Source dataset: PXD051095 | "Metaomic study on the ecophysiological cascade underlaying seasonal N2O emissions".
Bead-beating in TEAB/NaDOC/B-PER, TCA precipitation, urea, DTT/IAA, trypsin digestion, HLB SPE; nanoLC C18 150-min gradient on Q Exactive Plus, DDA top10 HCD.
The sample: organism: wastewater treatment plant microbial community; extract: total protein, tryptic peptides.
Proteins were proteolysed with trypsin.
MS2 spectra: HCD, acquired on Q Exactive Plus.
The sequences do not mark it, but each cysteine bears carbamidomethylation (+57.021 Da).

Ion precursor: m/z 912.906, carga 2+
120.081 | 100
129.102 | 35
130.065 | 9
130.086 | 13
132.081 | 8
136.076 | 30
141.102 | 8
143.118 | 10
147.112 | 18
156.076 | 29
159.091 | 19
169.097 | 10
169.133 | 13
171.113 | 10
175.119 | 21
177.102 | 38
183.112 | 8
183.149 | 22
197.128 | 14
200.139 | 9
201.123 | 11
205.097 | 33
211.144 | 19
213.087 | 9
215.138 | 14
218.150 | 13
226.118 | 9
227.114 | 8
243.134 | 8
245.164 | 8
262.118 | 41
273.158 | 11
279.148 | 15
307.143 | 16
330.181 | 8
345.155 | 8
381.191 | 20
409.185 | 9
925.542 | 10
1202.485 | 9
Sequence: GFGFITPDDGSEDLFAH, more likely than not
Peak labels: 156.08 (y1), 227.11 (y2), 1202.49 (y11), 205.10 (b2), 262.12 (b3), 409.19 (b4), 177.10 (a2), 381.19 (a4), 120.08 (imm. F)